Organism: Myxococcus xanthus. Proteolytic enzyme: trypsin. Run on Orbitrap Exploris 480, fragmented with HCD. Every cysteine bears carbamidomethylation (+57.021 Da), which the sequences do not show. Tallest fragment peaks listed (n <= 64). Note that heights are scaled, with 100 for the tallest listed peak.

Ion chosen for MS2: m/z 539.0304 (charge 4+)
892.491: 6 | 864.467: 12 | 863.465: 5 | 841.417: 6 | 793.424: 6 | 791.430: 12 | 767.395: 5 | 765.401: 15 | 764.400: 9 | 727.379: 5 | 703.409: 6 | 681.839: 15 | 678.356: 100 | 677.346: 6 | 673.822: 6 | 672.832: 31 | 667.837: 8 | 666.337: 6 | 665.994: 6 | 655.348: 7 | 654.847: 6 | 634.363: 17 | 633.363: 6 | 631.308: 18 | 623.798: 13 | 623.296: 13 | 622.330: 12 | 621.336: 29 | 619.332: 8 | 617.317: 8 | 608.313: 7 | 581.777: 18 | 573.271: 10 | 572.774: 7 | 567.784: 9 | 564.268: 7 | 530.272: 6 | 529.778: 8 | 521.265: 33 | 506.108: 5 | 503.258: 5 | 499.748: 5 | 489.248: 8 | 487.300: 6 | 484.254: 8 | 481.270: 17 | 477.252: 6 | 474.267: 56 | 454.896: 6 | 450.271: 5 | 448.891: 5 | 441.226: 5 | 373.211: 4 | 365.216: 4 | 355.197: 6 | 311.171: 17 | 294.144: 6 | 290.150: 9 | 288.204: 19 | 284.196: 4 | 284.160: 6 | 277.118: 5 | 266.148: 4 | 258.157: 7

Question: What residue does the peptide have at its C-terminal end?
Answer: Arginine, i.e. R.

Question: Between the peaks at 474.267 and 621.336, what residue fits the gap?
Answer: A residue mass of 147.068, that of phenylalanine (F), matches the observed gap of 147.069.

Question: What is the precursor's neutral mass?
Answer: 2152.092 Da, the result of (m/z minus 1.00728) times 4.

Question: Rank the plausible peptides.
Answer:
  RTPEKDNYSAVTIGFGEIR - firm

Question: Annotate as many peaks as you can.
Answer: {"y2 +IR": 288.204, "y4 +GE": 474.267, "y5 +F": 621.336, "y5(2+)": 311.171, "y6 +G": 678.356, "y7 +I": 791.430, "y8 +T": 892.491, "y18(3+)": 666.337, "b2 +RT": 258.157, "b4 +PE": 484.254, "b6 +KD": 727.379, "b7 +N": 841.417, "b10(2+) +YSA": 581.777, "b11(2+) +V": 631.308, "b12(2+) +T": 681.839, "b12(3+)": 454.896, "b10-H2O(2+)": 572.774, "b10-NH3(2+)": 573.271, "b12-H2O(2+)": 672.832, "internal PEK": 355.197}
Likely interfering peptide: NPVMFLEPK (2+), giving y3 373.211, y5 633.363, y6 764.400, y7 863.465